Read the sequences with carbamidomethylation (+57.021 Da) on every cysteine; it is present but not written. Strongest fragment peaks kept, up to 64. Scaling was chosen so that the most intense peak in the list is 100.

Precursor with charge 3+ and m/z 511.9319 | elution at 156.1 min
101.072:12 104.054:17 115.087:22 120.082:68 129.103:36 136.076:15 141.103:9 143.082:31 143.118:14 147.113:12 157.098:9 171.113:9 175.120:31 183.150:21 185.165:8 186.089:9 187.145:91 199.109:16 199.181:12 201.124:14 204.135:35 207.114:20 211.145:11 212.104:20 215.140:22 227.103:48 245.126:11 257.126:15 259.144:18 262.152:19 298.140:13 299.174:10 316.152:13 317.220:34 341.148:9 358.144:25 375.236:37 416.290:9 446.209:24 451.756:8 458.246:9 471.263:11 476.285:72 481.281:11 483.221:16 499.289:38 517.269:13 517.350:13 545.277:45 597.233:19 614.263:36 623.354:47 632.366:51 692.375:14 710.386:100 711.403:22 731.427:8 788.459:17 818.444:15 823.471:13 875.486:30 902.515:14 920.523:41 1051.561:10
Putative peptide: AANPEMPLSFTISR [confident, 99%]
Mods: none
Chemical formula: C67H108N18O21S
Monoisotopic mass: 1532.7657 Da
Error: +5.3 ppm
Organism: Homo sapiens
Observed mass: 1532.774 Da
Stretches of unproven order: P4-E5
Annotated peaks: 175.12 (y1); 262.15 (y2); 375.24 (y3); 476.29 (y4); 623.35 (y5); 710.39 (y6); 823.47 (y7); 920.52 (y8); 1051.56 (y9); 143.08 (b2); 257.13 (b3); 483.22 (b5); 614.26 (b6); 245.13 (y2-NH3); 692.38 (y6-H2O); 902.52 (y8-H2O); 451.76 (y8-H2O++); 597.23 (b6-NH3); 115.09 (a2); 183.15 (PL-CO internal); 186.09 (AN internal); 187.15 (TI-CO internal); 199.11 (PE-CO internal); 201.12 (LS internal); 211.15 (PL internal); 212.10 (NP internal); 215.14 (TI internal); 227.10 (PE internal); 341.15 (NPE internal); 358.14 (PEM internal); 104.05 (immonium M); 120.08 (immonium F)
Likely interfering peptide: LGQM[Oxidation]VLSGVDTVLGK (3+, m/z 511.62): 147.11 (y1); 171.11 (b2); 204.14 (y2); 299.17 (b3); 317.22 (y3); 416.29 (y4); 446.21 (b4); 545.28 (b5); 632.37 (y6); 731.43 (y7); 788.46 (y8); 875.49 (y9)

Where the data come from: The sample originates from Homo sapiens. Recorded for this sample: material: colorectal tissue, microdissected cells (FFPE); clinical group: cancer. Proteolysis: trypsin. Fragmentation type: HCD.